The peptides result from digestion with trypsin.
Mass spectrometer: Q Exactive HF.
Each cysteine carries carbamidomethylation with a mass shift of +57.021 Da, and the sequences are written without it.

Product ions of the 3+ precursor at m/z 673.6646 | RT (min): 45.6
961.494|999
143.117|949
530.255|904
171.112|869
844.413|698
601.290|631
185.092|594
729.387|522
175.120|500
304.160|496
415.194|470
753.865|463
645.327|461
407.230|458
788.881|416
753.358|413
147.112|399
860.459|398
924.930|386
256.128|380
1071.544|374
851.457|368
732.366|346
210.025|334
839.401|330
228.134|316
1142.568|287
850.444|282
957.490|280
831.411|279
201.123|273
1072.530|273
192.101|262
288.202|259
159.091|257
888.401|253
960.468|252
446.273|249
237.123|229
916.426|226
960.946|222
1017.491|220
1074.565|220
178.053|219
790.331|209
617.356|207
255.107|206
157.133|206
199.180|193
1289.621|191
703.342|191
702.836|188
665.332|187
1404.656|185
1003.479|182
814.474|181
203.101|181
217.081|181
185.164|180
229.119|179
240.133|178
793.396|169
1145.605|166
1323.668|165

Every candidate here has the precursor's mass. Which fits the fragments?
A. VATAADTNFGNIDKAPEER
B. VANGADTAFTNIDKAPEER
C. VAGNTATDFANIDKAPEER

(C)

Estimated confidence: 0.99
Assignments: [(143.12, "a2"), (530.26, "y4"), (171.11, "b2"), (844.41, "y7"), (601.29, "y5"), (729.39, "y6"), (175.12, "y1"), (304.16, "y2"), (415.19, "y3-H2O"), (753.87, "y13++ iso1"), (645.33, "y11++"), (788.88, "y14++"), (753.36, "y13++"), (924.93, "y17++"), (1071.54, "y9"), (839.40, "y15++"), (228.13, "b3"), (1142.57, "y10"), (957.49, "y8"), (201.12, "int ID-CO"), (960.47, "y18++"), (916.43, "y17-NH3++"), (703.34, "y12++ iso1"), (702.84, "y12++"), (1404.66, "y12"), (217.08, "int TD"), (229.12, "int ID")]